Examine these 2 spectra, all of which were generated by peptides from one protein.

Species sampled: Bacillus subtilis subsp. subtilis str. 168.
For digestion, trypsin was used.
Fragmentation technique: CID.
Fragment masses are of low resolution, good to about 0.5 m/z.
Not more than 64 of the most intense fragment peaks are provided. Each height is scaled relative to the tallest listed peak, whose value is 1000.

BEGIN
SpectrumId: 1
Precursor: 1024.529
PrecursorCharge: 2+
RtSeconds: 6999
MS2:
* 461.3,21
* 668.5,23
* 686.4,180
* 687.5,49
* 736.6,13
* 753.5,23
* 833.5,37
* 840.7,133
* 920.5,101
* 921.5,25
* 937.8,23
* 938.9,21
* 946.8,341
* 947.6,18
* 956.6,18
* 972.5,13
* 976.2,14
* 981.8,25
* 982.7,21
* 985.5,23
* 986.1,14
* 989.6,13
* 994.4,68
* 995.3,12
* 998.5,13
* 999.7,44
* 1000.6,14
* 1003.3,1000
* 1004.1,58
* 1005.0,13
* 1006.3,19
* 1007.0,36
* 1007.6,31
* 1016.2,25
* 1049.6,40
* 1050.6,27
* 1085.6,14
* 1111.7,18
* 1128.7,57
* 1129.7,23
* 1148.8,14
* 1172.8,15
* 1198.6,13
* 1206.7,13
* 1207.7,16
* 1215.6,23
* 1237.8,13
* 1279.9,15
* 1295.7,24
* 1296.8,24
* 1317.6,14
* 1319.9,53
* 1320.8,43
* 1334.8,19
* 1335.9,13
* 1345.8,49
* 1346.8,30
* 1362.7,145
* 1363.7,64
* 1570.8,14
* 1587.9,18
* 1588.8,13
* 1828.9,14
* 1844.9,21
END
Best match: [Carbamyl]-IPDRVEFVESFPQTGVGK
Estimated confidence: highly likely, 85%
Assignments: 461.3 = y5, 686.4 = y7, 833.5 = y8, 920.5 = y9, 1049.6 = y10, 1295.7 = y12, 840.7 = y15++, 946.8 = y17++, 753.5 = b6, 999.7 = b8, 1128.7 = b9, 1215.6 = b10, 1362.7 = b11, 1844.9 = b16, 668.5 = y7-H2O, 1345.8 = b11-NH3, 687.5 = y7 13C, 921.5 = y9 13C, 1000.6 = b8 13C, 1050.6 = y10 13C, 1129.7 = b9 13C, 1296.8 = y12 13C, 1346.8 = b11-NH3 13C, 1363.7 = b11 13C

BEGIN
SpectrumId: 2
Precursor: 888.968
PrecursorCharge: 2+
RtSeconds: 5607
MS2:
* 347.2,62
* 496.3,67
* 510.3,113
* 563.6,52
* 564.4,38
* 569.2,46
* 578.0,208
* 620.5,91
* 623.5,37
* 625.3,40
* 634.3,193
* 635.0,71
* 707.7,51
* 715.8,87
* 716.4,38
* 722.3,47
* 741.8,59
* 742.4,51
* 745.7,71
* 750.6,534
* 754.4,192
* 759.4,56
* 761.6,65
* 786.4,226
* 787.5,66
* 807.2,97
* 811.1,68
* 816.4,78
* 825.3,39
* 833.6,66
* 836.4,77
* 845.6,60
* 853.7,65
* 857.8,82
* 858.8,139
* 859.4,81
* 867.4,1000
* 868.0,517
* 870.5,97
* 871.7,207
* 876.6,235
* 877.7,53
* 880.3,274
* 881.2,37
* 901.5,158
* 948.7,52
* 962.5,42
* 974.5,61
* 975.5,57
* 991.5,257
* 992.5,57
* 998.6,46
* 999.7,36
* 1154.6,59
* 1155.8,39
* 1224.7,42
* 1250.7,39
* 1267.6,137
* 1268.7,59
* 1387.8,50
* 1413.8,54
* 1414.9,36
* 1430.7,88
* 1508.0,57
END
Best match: [Carbamyl]-LIPRTHDDYIYSLK
Estimated confidence: highly likely, 85%
Assignments: 347.2 = y3, 510.3 = y4, 623.5 = y5, 786.4 = y6, 901.5 = y7, 754.4 = y12++, 811.1 = y13++, 761.6 = b6, 876.6 = b7, 991.5 = b8, 1154.6 = b9, 1267.6 = b10, 634.3 = b10++, 1430.7 = b11, 715.8 = b11++, 998.6 = y8-H2O, 859.4 = b7-NH3, 974.5 = b8-NH3, 1250.7 = b10-NH3, 1413.8 = b11-NH3, 750.6 = b12-H2O++, 880.3 = prec-H2O++, 787.5 = y6 13C, 877.7 = b7 13C, 992.5 = b8 13C, 999.7 = y8-H2O 13C, 1155.8 = b9 13C, 1268.7 = b10 13C, 1414.9 = b11-NH3 13C

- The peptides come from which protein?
  2,3-dihydroxybenzoate-AMP ligase (dhbE, P40871).

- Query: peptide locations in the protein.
  LIPRTHDDYIYSLK (199-212), IPDRVEFVESFPQTGVGK (502-519).

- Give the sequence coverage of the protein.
  The coverage comes to 32 of 539 residues, or 6%.